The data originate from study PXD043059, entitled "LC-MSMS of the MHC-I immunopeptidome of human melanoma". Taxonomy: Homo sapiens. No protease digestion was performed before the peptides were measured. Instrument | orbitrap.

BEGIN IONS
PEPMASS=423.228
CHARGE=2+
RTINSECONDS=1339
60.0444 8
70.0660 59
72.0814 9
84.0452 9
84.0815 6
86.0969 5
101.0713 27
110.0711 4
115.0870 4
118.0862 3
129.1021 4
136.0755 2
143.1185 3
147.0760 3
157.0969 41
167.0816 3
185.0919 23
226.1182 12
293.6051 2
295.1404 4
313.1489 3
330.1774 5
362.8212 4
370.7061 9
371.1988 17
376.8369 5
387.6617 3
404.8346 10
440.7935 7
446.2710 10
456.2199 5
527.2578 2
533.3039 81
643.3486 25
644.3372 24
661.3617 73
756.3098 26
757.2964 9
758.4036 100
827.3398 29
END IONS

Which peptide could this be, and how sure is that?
{"SPQSTRAV": "90%", "SPQSSRAI": "5%"}

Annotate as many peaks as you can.
533.3039 [y5]; 661.3617 [y6]; 70.0660 [imm(P)]; 157.0969 [a2]; 101.0713 [imm(Q)]; 643.3486 [y6-H2O]; 644.3372 [y6-NH3]; 185.0919 [b2]; 371.1988 [y7-NH3 2+]; 226.1182 [internal-PQ]; 446.2710 [y4]; 84.0452 [imm(Q-NH3)]; 72.0814 [imm(V)]; 370.7061 [y7-H2O 2+]; 60.0444 [a1]; 295.1404 [b3-H2O]; 167.0816 [b2-H2O]; 118.0862 [y1]; 313.1489 [b3]

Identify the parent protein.
Copper-transporting ATPase 2 (ATP7B, P35670), residues 478 to 485.

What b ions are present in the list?
b2 and b3.

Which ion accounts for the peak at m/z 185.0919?
The signal at m/z 185.0919 corresponds to b2, namely the first 2 residues (SP), charge 1+.

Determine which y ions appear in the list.
y1, y4, y5 and y6.